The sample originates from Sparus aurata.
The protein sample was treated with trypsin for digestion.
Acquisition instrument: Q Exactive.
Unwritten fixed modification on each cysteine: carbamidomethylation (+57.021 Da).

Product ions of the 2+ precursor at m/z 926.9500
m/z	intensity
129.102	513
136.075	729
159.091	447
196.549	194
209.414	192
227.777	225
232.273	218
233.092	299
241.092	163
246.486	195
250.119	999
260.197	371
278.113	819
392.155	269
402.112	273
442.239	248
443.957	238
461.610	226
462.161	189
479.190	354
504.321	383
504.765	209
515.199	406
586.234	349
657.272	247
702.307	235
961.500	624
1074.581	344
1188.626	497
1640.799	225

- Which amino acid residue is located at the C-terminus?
  It is lysine (K).

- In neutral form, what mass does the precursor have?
  1851.885 Da, obtained as 2 × (m/z − 1.00728).

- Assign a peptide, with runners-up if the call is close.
  NYNSWNIDNDIMLIK
Match confidence: 0.99

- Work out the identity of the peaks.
  a2 (250.119), b2 (278.113), Y immonium (136.075), y8 (961.500), y1-H2O (129.102), y10 (1188.626), W immonium (159.091), y4 (504.321), y2 (260.197), b4 (479.190), y9 (1074.581), b3 (392.155), b4-NH3 (462.161)

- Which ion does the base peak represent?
  The ion a2 gives the peak at m/z 250.119; it corresponds to the first 2 residues (NY), charge 1+, minus CO.